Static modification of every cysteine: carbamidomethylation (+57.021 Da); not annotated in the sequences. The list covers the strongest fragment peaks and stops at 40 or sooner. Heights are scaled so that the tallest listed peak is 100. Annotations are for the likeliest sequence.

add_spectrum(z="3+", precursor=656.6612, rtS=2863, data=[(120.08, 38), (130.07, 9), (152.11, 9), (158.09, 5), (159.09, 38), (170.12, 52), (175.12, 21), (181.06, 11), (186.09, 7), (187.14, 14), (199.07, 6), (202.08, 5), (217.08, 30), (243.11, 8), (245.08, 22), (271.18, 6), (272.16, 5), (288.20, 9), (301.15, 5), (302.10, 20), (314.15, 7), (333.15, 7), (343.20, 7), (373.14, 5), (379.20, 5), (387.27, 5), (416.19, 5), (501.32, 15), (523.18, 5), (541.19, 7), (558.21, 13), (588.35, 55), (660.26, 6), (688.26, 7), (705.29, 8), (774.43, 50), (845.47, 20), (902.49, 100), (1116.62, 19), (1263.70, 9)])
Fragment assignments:
  120.08 immonium F
  158.09 y1-NH3
  159.09 immonium W
  175.12 y1
  186.09 int(AN)
  202.08 int(SN)
  217.08 a2
  243.11 int(GAN)
  245.08 b2
  271.18 y2-NH3
  288.20 y2
  301.15 int(SNV)
  302.10 b3
  314.15 int(GANA)
  333.15 int(NAF)
  343.20 int(K(hib)GA)
  373.14 b4
  379.20 y6-NH3++
  387.27 y3
  501.32 y4
  541.19 b6-NH3
  558.21 b6
  588.35 y5
  688.26 b7-NH3
  705.29 b7
  774.43 y6
  845.47 y7
  902.49 y8
  1116.62 y9
  1263.70 y10
Proposed peptide: DEGANAFFK(hib)GAWSNVLR
Certainty: 90%
PTMs: hydroxyisobutyrylation on K9 | Monoisotopic mass: 1966.9537 Da | Precursor mass error: +4.1 ppm | Matched intensity: 82% | From protein: ADP/ATP translocase 1 (Slc25a4, P48962)

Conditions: Species: Mus musculus. The digestion used trypsin. Which instrument and fragmentation? Q Exactive Plus and HCD.